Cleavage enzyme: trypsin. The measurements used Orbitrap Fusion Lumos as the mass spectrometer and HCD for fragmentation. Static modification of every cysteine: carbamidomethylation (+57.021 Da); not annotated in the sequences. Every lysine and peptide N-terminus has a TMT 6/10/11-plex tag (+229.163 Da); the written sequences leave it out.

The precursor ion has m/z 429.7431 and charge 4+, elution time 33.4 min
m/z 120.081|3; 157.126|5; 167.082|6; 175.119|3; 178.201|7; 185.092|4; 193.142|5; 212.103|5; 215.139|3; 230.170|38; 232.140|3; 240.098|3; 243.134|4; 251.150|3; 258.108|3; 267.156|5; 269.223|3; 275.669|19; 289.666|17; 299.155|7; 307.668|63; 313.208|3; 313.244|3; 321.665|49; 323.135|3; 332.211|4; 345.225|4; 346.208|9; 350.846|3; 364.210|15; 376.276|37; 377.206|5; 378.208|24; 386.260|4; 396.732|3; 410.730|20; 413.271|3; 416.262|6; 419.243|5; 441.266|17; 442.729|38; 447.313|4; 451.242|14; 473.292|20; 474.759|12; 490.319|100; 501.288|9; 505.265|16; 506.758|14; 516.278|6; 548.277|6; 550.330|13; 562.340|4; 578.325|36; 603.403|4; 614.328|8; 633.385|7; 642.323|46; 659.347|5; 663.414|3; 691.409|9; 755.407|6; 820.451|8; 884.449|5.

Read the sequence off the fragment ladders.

The precursor at m/z 429.7431, charge 4+, has a neutral mass of 1714.943 Da.

y series, C-terminal residue first, counted from water plus a proton (19.018):
y1 376.276: +357.258 = K(+229.16)
y2 490.319: +114.043 = N
y3 603.403: +113.084 = L/I
Last y -> MH+ (whole peptide): 1112.55 = unidentified residues

b ions, from the N-terminus, starting at a proton (1.007):
b1 377.206: +376.199 = M(+15.99) with the terminal +229.16
b2 505.265: +128.059 = Q
b3 642.323: +137.058 = H
b4 755.407: +113.084 = L/I
b5 884.449: +129.042 = E

Between the cleavages of b 884.449 and y 603.403, by the precursor mass: 229.11 = a gap that may be Q + T (this step gives no order)

Combined: M[Oxidation]QHLE[gap 229.11]LNK. These steps give only the mass of each gap. L = Leu or Ile.

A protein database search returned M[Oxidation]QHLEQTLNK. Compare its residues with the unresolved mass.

QT weighs 229.106, for the gap of 229.11.
Peptide mass: 1714.944 Da (calculated).

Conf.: 99%
Explained peaks: 215.139 internal TL, 230.170 intact tag, 240.098 internal EQ-H2O, 243.134 internal LE, 251.150 internal HL, 258.108 internal EQ, 321.665 b3++, 376.276 y1+, 377.206 b1+, 378.208 b4++, 441.266 b2-CH4SO+, 442.729 b5++, 473.292 y2-NH3+, 490.319 y2+, 505.265 b2+, 506.758 b6++, 548.277 b7-H2O++, 578.325 b3-CH4SO+, 603.403 y3+, 614.328 a3+, 642.323 b3+, 691.409 b4-CH4SO+, 755.407 b4+, 820.451 b5-CH4SO+, 884.449 b5+